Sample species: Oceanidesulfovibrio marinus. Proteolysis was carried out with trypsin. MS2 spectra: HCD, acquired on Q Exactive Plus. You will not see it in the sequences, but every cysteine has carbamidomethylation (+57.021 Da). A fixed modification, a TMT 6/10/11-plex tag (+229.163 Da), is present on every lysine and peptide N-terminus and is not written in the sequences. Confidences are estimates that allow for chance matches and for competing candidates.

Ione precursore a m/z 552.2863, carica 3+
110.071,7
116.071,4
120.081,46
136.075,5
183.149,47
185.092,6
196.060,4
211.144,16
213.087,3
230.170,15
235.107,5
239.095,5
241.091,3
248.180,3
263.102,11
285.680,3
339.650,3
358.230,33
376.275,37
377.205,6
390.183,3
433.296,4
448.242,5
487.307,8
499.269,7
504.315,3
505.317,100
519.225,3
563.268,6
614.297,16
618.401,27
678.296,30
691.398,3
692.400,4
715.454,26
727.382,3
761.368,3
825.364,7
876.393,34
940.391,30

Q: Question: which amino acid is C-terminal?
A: Lysine, K.

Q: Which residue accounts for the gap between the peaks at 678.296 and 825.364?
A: Gap: 147.068 | Match: phenylalanine (F) | Residue mass: 147.068

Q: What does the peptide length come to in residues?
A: It contains 10 residues.

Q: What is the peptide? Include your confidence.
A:
  M[Oxidation]ADDFDPIEK | almost certain, 99%

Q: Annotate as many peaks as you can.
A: 120.081 = imm. F, 183.149 = PI-CO internal, 185.092 = DP-CO internal, 211.144 = PI internal, 213.087 = DP internal, 230.170 = tag ion, 235.107 = DF-CO internal, 263.102 = DF internal, 358.230 = y4²⁺, 376.275 = y1, 377.205 = b1, 448.242 = b2, 487.307 = y2-H2O, 499.269 = b3-CH4SO, 505.317 = y2, 563.268 = b3, 614.297 = b4-CH4SO, 618.401 = y3, 678.296 = b4, 715.454 = y4, 761.368 = b5-CH4SO, 825.364 = b5, 876.393 = b6-CH4SO, 940.391 = b6

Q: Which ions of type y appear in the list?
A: y1, y2, y3 and y4.

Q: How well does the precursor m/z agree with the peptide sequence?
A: The mass error is +2.7 ppm, as the calculated m/z is 552.2848.

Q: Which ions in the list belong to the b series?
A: b1, b2, b3, b4, b5 and b6.

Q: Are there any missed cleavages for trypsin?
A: No, none.